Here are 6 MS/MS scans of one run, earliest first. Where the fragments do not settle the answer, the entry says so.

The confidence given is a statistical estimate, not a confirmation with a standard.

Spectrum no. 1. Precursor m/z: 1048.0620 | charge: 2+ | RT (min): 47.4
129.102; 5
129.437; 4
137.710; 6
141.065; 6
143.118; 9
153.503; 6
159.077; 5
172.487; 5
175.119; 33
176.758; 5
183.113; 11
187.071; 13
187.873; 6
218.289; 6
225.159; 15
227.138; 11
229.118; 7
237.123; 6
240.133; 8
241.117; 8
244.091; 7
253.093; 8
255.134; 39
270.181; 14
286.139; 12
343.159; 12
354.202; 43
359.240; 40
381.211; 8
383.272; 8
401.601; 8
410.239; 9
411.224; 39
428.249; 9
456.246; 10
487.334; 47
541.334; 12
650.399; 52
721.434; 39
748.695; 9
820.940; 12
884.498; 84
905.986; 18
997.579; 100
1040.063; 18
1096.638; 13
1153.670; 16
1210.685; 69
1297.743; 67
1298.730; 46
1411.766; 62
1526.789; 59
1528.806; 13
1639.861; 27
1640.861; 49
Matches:
1. GEVGLLDNSGGVIYAYKALR (99%)
Ion assignments:
129.102; 5 none
129.437; 4 none
137.710; 6 none
141.065; 6 none
143.118; 9 none
153.503; 6 none
159.077; 5 a(2)+
172.487; 5 none
175.119; 33 y(1)+
176.758; 5 none
183.113; 11 none
187.071; 13 b(2)+
187.873; 6 none
218.289; 6 none
225.159; 15 none
227.138; 11 none
229.118; 7 internal EV
237.123; 6 none
240.133; 8 none
241.117; 8 none
244.091; 7 none
253.093; 8 none
255.134; 39 none
270.181; 14 internal VGL
286.139; 12 b(3)+
343.159; 12 b(4)+
354.202; 43 none
359.240; 40 y(3)+
381.211; 8 none
383.272; 8 none
401.601; 8 none
410.239; 9 none
411.224; 39 none
428.249; 9 a(5)+
456.246; 10 b(5)+
487.334; 47 y(4)+
541.334; 12 none
650.399; 52 y(5)+
721.434; 39 y(6)+
748.695; 9 none
820.940; 12 none
884.498; 84 y(7)+
905.986; 18 none
997.579; 100 y(8)+
1040.063; 18 none
1096.638; 13 y(9)+
1153.670; 16 y(10)+
1210.685; 69 y(11)+
1297.743; 67 none
1298.730; 46 none
1411.766; 62 y(13)+
1526.789; 59 y(14)+
1528.806; 13 none
1639.861; 27 y(15)+
1640.861; 49 y(15)+ isotope

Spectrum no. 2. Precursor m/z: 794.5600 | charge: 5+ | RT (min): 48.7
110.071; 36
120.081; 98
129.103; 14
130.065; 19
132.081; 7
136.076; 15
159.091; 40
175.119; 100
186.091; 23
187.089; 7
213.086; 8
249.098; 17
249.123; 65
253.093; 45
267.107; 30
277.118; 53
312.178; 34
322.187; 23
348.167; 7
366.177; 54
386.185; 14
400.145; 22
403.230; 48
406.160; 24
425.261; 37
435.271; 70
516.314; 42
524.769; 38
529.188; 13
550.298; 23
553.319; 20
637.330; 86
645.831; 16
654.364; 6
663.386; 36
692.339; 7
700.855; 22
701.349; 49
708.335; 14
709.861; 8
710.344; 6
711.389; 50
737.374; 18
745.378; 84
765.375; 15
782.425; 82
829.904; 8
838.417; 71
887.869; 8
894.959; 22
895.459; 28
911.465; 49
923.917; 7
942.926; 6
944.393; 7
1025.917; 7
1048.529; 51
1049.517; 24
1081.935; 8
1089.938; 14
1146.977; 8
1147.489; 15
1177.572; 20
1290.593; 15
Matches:
1. [Acetyl]-AYLEDFYTRMMHEC[Carbamidomethyl]YQIWAQLEHEAGTQLHR (98%)
Ion assignments:
110.071; 36 immonium H
120.081; 98 immonium F
129.103; 14 none
130.065; 19 none
132.081; 7 none
136.076; 15 immonium Y
159.091; 40 immonium W
175.119; 100 y(1)+
186.091; 23 none
187.089; 7 none
213.086; 8 none
249.098; 17 internal HE-H2O
249.123; 65 a(2)+
253.093; 45 none
267.107; 30 internal HE
277.118; 53 b(2)+
312.178; 34 y(2)+
322.187; 23 none
348.167; 7 none
366.177; 54 none
386.185; 14 none
400.145; 22 internal MMH
403.230; 48 none
406.160; 24 none
425.261; 37 y(3)+
435.271; 70 none
516.314; 42 none
524.769; 38 y(9)++
529.188; 13 internal MMHE
550.298; 23 none
553.319; 20 y(4)+
637.330; 86 none
645.831; 16 y(11)++
654.364; 6 y(5)+
663.386; 36 none
692.339; 7 none
700.855; 22 y(12)-H2O++
701.349; 49 y(12)-NH3++
708.335; 14 none
709.861; 8 y(12)++
710.344; 6 none
711.389; 50 y(6)+
737.374; 18 none
745.378; 84 y(13)++
765.375; 15 none
782.425; 82 y(7)+
829.904; 8 y(14)-NH3++
838.417; 71 y(14)++
887.869; 8 none
894.959; 22 y(15)++
895.459; 28 y(15)++ isotope
911.465; 49 y(8)+
923.917; 7 none
942.926; 6 none
944.393; 7 none
1025.917; 7 none
1048.529; 51 y(9)+
1049.517; 24 none
1081.935; 8 b(16)-H2O++
1089.938; 14 none
1146.977; 8 none
1147.489; 15 b(17)++
1177.572; 20 y(10)+
1290.593; 15 none

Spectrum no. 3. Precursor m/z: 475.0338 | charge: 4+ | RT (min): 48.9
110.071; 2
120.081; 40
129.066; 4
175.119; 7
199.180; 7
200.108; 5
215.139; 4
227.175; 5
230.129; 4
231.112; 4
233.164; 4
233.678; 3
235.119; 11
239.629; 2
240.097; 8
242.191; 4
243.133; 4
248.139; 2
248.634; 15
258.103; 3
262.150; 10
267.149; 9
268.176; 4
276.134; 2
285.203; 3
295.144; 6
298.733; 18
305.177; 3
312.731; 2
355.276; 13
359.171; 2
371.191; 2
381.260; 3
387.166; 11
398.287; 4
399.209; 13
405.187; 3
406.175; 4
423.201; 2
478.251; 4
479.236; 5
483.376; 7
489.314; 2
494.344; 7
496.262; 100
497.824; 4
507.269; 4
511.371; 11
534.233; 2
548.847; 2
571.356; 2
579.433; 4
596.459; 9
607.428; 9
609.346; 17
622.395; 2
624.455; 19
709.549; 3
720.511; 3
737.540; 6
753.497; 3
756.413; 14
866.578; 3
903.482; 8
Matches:
1. KRILLLEQFFLPHSR (99%)
Ion assignments:
110.071; 2 immonium H
120.081; 40 immonium F
129.066; 4 none
175.119; 7 y(1)+
199.180; 7 internal IL-CO
200.108; 5 y(3)++
215.139; 4 internal LE-CO
227.175; 5 internal IL
230.129; 4 none
231.112; 4 none
233.164; 4 none
233.678; 3 none
235.119; 11 internal PH
239.629; 2 y(4)-H2O++
240.097; 8 none
242.191; 4 none
243.133; 4 internal LE
248.139; 2 internal QF-CO
248.634; 15 y(4)++
258.103; 3 none
262.150; 10 y(2)+
267.149; 9 internal FF-CO
268.176; 4 b(2)-NH3+
276.134; 2 internal QF
285.203; 3 b(2)+
295.144; 6 internal FF
298.733; 18 none
305.177; 3 y(5)++
312.731; 2 b(5)++
355.276; 13 none
359.171; 2 none
371.191; 2 internal LEQ
381.260; 3 b(3)-NH3+
387.166; 11 none
398.287; 4 b(3)+
399.209; 13 y(3)+
405.187; 3 none
406.175; 4 none
423.201; 2 internal QFF
478.251; 4 y(4)-H2O+
479.236; 5 y(4)-NH3+
483.376; 7 a(4)+
489.314; 2 b(8)-NH3++
494.344; 7 b(4)-NH3+
496.262; 100 y(4)+
497.824; 4 b(8)++
507.269; 4 y(8)-H2O++
511.371; 11 b(4)+
534.233; 2 none
548.847; 2 none
571.356; 2 b(9)++
579.433; 4 none
596.459; 9 a(5)+
607.428; 9 b(5)-NH3+
609.346; 17 y(5)+
622.395; 2 none
624.455; 19 b(5)+
709.549; 3 none
720.511; 3 b(6)-NH3+
737.540; 6 b(6)+
753.497; 3 none
756.413; 14 y(6)+
866.578; 3 b(7)+
903.482; 8 y(7)+

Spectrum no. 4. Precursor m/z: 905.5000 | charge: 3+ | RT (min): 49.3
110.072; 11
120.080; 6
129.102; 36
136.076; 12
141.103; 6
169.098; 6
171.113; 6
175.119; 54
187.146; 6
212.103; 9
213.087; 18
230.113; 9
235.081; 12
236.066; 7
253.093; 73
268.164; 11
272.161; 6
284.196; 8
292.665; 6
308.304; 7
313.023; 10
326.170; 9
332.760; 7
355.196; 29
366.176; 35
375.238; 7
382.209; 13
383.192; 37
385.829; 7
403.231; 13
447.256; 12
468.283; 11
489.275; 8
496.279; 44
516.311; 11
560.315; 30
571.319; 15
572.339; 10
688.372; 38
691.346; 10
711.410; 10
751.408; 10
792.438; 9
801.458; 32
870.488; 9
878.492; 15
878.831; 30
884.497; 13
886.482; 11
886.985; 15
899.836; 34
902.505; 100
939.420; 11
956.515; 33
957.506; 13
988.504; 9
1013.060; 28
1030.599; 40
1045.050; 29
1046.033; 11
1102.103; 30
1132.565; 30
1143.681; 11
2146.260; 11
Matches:
1. QTGLLLLGM[Oxidation]KENQELKTIQANLSR (99%)
Ion assignments:
110.072; 11 none
120.080; 6 none
129.102; 36 none
136.076; 12 none
141.103; 6 none
169.098; 6 none
171.113; 6 internal GL
175.119; 54 y(1)+
187.146; 6 none
212.103; 9 b(2)-H2O+
213.087; 18 b(2)-NH3+
230.113; 9 b(2)+
235.081; 12 none
236.066; 7 none
253.093; 73 none
268.164; 11 none
272.161; 6 internal TGL
284.196; 8 internal GLL
292.665; 6 none
308.304; 7 none
313.023; 10 none
326.170; 9 none
332.760; 7 none
355.196; 29 none
366.176; 35 none
375.238; 7 y(3)+
382.209; 13 b(4)-H2O+
383.192; 37 b(4)-NH3+
385.829; 7 none
403.231; 13 none
447.256; 12 none
468.283; 11 none
489.275; 8 y(4)+
496.279; 44 b(5)-NH3+
516.311; 11 none
560.315; 30 y(5)+
571.319; 15 none
572.339; 10 y(10)++
688.372; 38 y(6)+
691.346; 10 none
711.410; 10 none
751.408; 10 none
792.438; 9 none
801.458; 32 y(7)+
870.488; 9 none
878.492; 15 none
878.831; 30 none
884.497; 13 y(8)-H2O+
886.482; 11 y(15)++
886.985; 15 y(15)++ isotope
899.836; 34 precursor-NH3+++
902.505; 100 y(8)+
939.420; 11 none
956.515; 33 y(17)-CH4SO++
957.506; 13 b(17)++
988.504; 9 y(17)++
1013.060; 28 y(18)-CH4SO++
1030.599; 40 y(9)+
1045.050; 29 y(18)++
1046.033; 11 none
1102.103; 30 none
1132.565; 30 none
1143.681; 11 y(10)+
2146.260; 11 none

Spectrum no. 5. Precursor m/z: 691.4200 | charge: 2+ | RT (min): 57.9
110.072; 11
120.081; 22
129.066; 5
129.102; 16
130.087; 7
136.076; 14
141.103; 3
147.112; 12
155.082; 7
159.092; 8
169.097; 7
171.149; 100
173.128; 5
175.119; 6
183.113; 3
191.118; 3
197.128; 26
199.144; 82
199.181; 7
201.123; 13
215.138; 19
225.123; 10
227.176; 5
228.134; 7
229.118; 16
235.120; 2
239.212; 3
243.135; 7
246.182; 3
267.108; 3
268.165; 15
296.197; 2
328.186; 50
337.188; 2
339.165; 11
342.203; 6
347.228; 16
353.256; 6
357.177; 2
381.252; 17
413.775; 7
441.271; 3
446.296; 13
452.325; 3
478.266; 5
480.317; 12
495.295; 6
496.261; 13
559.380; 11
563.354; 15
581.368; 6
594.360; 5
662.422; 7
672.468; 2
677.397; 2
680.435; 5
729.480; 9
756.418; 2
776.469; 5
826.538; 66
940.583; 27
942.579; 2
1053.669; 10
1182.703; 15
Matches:
1. VVEINPGLLVTVK as its M+1 isotope (90%)
Ion assignments:
110.072; 11 none
120.081; 22 none
129.066; 5 none
129.102; 16 y(1)-H2O+
130.087; 7 y(1)-NH3+
136.076; 14 none
141.103; 3 none
147.112; 12 y(1)+
155.082; 7 internal PG
159.092; 8 none
169.097; 7 none
171.149; 100 a(2)+
173.128; 5 internal VT-CO
175.119; 6 none
183.113; 3 internal VT-H2O
191.118; 3 none
197.128; 26 none
199.144; 82 b(2)+
199.181; 7 internal LL-CO
201.123; 13 internal VT
215.138; 19 internal EI-CO
225.123; 10 internal EI-H2O
227.176; 5 internal LL
228.134; 7 internal IN
229.118; 16 internal VE
235.120; 2 none
239.212; 3 none
243.135; 7 internal EI
246.182; 3 y(2)+
267.108; 3 none
268.165; 15 internal PGL
296.197; 2 none
328.186; 50 b(3)+
337.188; 2 none
339.165; 11 internal EIN-H2O
342.203; 6 internal VEI
347.228; 16 y(3)+
353.256; 6 none
357.177; 2 internal EIN
381.252; 17 internal PGLL
413.775; 7 y(8)++
441.271; 3 b(4)+
446.296; 13 y(4)+
452.325; 3 none
478.266; 5 none
480.317; 12 internal PGLLV
495.295; 6 none
496.261; 13 none
559.380; 11 y(5)+
563.354; 15 none
581.368; 6 internal PGLLVT
594.360; 5 none
662.422; 7 none
672.468; 2 y(6)+
677.397; 2 none
680.435; 5 none
729.480; 9 y(7)+
756.418; 2 none
776.469; 5 none
826.538; 66 y(8)+
940.583; 27 y(9)+
942.579; 2 none
1053.669; 10 y(10)+
1182.703; 15 y(11)+

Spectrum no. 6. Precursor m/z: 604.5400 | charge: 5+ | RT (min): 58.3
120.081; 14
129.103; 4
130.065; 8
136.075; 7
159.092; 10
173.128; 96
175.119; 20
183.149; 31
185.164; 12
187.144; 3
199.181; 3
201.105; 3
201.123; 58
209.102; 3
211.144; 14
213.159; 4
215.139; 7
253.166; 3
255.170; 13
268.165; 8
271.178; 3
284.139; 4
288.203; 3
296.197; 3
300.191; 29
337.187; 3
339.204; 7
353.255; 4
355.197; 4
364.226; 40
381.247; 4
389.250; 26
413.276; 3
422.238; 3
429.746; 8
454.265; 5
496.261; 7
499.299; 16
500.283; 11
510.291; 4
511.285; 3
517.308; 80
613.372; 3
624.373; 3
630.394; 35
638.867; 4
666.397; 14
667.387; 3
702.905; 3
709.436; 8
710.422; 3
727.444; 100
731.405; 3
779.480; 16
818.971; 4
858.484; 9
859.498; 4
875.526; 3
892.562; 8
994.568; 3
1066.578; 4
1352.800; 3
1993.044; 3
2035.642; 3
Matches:
1. SLVITAGPWTN[Deamidated]QLLRPLGIEMPLQTLR (55%)
2. SLVITAGPWTNQ[Deamidated]LLRPLGIEMPLQTLR (30%)
Ion assignments (first sequence):
120.081; 14 none
129.103; 4 none
130.065; 8 none
136.075; 7 none
159.092; 10 immonium W
173.128; 96 a(2)+
175.119; 20 y(1)+
183.149; 31 internal PL-CO
185.164; 12 internal LV-CO
187.144; 3 internal IT-CO
199.181; 3 none
201.105; 3 none
201.123; 58 b(2)+
209.102; 3 none
211.144; 14 internal PL
213.159; 4 internal LV
215.139; 7 internal IT
253.166; 3 none
255.170; 13 none
268.165; 8 internal PLG
271.178; 3 y(2)-NH3+
284.139; 4 internal PW
288.203; 3 y(2)+
296.197; 3 none
300.191; 29 b(3)+
337.187; 3 none
339.204; 7 internal PLQ
353.255; 4 none
355.197; 4 none
364.226; 40 y(6)++
381.247; 4 internal PLGI
389.250; 26 y(3)+
413.276; 3 b(4)+
422.238; 3 none
429.746; 8 y(7)++
454.265; 5 none
496.261; 7 none
499.299; 16 y(4)-H2O+
500.283; 11 y(4)-NH3+
510.291; 4 internal PLGIE
511.285; 3 none
517.308; 80 y(4)+
613.372; 3 y(5)-NH3+
624.373; 3 b(7)-H2O+
630.394; 35 y(5)+
638.867; 4 none
666.397; 14 none
667.387; 3 none
702.905; 3 none
709.436; 8 y(6)-H2O+
710.422; 3 y(6)-NH3+
727.444; 100 y(6)+
731.405; 3 none
779.480; 16 none
818.971; 4 none
858.484; 9 y(7)+
859.498; 4 none
875.526; 3 y(15)++
892.562; 8 none
994.568; 3 none
1066.578; 4 none
1352.800; 3 none
1993.044; 3 none
2035.642; 3 none

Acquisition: The biological material was derived from Homo sapiens. Digestion of the proteins employed trypsin. Ions fragmented via HCD.